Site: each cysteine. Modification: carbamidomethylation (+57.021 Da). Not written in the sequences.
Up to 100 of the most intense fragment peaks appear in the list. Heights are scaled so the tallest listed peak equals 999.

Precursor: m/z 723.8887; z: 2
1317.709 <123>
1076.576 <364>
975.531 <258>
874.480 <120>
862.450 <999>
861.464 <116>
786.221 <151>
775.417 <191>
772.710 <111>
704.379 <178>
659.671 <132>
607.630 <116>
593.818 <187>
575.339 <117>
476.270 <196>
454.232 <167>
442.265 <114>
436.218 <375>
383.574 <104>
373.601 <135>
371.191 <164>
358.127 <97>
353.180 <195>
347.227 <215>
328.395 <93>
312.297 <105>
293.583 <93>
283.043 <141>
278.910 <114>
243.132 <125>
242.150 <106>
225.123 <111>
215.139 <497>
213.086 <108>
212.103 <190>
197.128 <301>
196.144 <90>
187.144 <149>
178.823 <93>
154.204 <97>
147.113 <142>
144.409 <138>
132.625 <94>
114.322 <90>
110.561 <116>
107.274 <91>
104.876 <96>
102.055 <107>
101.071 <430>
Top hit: EIQTLSAEVESLK, 99%
Molecular formula: C62H107N15O24 | Monoisotopic mass: 1445.7613 Da | Error: +1.0 ppm | Explained intensity: 56% | Bond coverage: 11 of 12 | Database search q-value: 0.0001 | Species: Sparus aurata | Precursor neutral mass: 1445.763 Da
Fragment annotation:
| m/z | ion |
|---|---|
| 101.07 | imm Q |
| 102.06 | a1 |
| 147.11 | y1 |
| 215.14 | a2 |
| 225.12 | b2-H2O |
| 242.15 | int. IQ |
| 243.13 | b2 |
| 347.23 | y3 |
| 353.18 | b3-H2O |
| 371.19 | b3 |
| 454.23 | b4-H2O |
| 476.27 | y4 |
| 575.34 | y5 |
| 593.82 | y11-H2O^2 |
| 704.38 | y6 |
| 775.42 | y7 |
| 862.45 | y8 |
| 975.53 | y9 |
| 1076.58 | y10 |
| 1317.71 | y12 |

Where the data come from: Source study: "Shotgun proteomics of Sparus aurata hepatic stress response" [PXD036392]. The sample is from Sparus aurata. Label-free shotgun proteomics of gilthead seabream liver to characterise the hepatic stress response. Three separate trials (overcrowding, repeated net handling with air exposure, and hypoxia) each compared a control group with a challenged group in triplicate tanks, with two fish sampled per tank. Recorded for this sample: material: liver; trial: overcrowding; time: 54 days. enzyme=trypsin. Spectra were acquired on Q Exactive.